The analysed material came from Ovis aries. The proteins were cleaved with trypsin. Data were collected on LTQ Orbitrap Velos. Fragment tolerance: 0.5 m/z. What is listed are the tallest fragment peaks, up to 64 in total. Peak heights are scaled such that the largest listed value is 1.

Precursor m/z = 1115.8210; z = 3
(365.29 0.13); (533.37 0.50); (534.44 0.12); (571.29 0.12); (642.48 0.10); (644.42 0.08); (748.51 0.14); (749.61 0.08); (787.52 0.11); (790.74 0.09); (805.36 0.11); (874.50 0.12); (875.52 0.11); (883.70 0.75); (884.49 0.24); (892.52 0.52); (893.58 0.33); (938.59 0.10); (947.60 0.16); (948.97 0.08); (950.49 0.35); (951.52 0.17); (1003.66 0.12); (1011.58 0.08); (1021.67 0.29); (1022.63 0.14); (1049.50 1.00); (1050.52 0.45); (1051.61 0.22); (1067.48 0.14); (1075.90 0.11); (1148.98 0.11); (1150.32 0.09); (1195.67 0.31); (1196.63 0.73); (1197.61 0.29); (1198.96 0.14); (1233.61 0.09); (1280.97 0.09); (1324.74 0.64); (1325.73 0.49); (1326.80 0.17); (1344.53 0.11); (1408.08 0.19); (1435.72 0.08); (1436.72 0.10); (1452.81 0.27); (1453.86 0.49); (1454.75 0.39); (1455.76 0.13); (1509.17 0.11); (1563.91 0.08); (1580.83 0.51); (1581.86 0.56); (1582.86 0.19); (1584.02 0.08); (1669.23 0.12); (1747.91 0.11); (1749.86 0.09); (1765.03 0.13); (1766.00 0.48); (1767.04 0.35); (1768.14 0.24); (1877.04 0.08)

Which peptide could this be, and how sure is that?
GNHYWEYVFQQQPSQEEC[Propionamide]EGSSQPAAFK
Match confidence: fairly confident, 90%

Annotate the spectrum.
365.29 (y3); 533.37 (y5); 534.44 (y5+i); 644.42 (y6-NH3); 748.51 (y7); 749.61 (y7+i); 787.52 (b6); 883.70 (y16(2+)); 892.52 (y9); 893.58 (y9+i); 950.49 (b7); 951.52 (b7+i); 1003.66 (y10-H2O); 1011.58 (y18(2+) or b16(2+)); 1021.67 (y10); 1022.63 (y10+i); 1049.50 (b8); 1050.52 (b8+i); 1075.90 (y19(2+) or b17(2+)); 1148.98 (y20(2+)); 1195.67 (y11); 1196.63 (b9); 1197.61 (b9+i); 1198.96 (y21(2+)); 1324.74 (y12 or b10); 1435.72 (b11-NH3 or y13-H2O); 1436.72 (y13-NH3); 1452.81 (b11); 1453.86 (y13); 1454.75 (y13+i); 1580.83 (b12); 1581.86 (y14); 1582.86 (y14+i); 1747.91 (y16-H2O or b14-NH3); 1765.03 (b14); 1766.00 (y16); 1767.04 (y16+i); 1877.04 (y17-NH3)

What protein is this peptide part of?
Uncharacterized protein (JEQ12_003274, A0A6P7EIG0), residues 269 to 296.

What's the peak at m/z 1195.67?
m/z 1195.67: y11, the last 11 residues (CEGSSQPAAFK), charge 1+.